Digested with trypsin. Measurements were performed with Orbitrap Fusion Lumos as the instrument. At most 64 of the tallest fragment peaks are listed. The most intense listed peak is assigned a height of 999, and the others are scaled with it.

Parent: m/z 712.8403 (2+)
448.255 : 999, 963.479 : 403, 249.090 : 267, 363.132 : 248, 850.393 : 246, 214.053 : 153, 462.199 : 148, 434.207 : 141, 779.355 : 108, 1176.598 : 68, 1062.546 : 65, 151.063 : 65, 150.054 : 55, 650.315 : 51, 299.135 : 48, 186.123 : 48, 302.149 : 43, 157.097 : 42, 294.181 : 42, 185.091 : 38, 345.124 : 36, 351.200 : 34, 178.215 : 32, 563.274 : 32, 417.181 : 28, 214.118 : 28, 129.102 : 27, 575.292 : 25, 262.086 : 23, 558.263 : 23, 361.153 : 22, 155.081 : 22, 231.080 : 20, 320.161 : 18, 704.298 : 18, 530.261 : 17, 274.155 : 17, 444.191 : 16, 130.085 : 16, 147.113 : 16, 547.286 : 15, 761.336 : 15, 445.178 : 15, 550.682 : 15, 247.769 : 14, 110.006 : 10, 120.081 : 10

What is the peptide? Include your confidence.
TM[Oxidation]NVLAESDPGFK
Conf.: secure
Could also be: -

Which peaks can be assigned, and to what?
120.08 imm. F; 129.10 y1-H2O; 130.09 y1-NH3; 147.11 y1; 155.08 int(PG); 185.09 b2-CH4SO; 186.12 int(NV-CO); 214.12 int(NV); 231.08 b2-H2O; 249.09 b2; 262.09 int(M[Oxidation]N); 294.18 y2; 299.14 b3-CH4SO; 302.15 int(PGF); 345.12 b3-H2O; 351.20 y3; 361.15 int(M[Oxidation]NV); 363.13 b3; 434.21 a4; 444.19 b4-H2O; 445.18 b4-NH3; 448.26 y4; 462.20 b4; 547.29 a5; 558.26 b5-NH3; 575.29 b5; 650.32 y6; 761.34 y7-H2O; 779.36 y7; 850.39 y8; 963.48 y9; 1062.55 y10; 1176.60 y11

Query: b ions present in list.
b2, b3, b4 and b5.

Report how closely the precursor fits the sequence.
Referenced to the computed m/z of 712.8399, the error is +0.5 ppm.